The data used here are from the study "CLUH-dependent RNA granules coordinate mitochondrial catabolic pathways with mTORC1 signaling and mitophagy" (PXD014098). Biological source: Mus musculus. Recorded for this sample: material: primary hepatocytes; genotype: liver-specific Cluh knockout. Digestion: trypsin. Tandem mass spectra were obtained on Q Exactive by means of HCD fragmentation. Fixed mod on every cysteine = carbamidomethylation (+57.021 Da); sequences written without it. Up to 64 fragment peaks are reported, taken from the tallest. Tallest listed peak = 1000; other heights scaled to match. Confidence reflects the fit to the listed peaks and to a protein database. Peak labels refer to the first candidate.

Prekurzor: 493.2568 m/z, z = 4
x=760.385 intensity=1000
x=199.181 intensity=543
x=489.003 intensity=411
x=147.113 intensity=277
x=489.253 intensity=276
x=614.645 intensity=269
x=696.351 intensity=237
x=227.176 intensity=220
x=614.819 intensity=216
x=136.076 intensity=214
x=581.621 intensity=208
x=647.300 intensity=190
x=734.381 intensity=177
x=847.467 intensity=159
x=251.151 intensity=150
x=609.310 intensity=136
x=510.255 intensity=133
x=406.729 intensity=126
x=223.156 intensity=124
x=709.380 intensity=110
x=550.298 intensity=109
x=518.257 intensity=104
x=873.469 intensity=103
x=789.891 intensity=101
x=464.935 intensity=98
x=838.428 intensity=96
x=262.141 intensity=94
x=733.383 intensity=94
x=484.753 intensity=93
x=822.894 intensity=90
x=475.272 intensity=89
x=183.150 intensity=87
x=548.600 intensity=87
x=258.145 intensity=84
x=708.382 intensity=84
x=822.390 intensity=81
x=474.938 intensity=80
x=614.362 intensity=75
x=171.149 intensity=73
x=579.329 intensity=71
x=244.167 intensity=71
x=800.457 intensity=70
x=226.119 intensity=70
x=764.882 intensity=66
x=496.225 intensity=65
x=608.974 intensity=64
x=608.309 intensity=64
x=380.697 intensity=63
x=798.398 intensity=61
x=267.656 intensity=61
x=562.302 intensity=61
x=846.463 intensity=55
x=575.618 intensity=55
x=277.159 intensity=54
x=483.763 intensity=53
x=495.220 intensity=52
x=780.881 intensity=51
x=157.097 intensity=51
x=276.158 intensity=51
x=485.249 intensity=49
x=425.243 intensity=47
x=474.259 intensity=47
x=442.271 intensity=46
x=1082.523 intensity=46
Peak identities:
m/z 147.113: y1
m/z 262.141: y2
m/z 550.298: y10++
m/z 614.819: y11++
m/z 696.351: y12++
m/z 764.882: y13++
m/z 510.255: y13+++
m/z 822.390: y14++
m/z 548.600: y14+++
m/z 581.621: y15+++
m/z 614.645: y16+++
m/z 442.271: b4
m/z 579.329: b5
m/z 1082.523: b9
m/z 798.398: b14++
m/z 425.243: b4-NH3
m/z 562.302: b5-NH3
m/z 789.891: b14-NH3++
m/z 489.003: precursor-NH3++++
m/z 258.145: int. GSL
m/z 136.076: imm. Y
m/z 489.253: precursor-NH3++++ isotope
m/z 822.894: y14++ isotope
Best match: KVVDHYENPRNVGSLDK 0.99
Modifications: none
Share of listed intensity explained: 39%
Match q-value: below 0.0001
Protein match: Iron-sulfur cluster assembly enzyme ISCU (Iscu, Q9D7P6)
Position in protein: 39-55
Precursor neutral mass: 1968.998 Da
Residues whose order the peaks leave open: N8-P9, R10-S14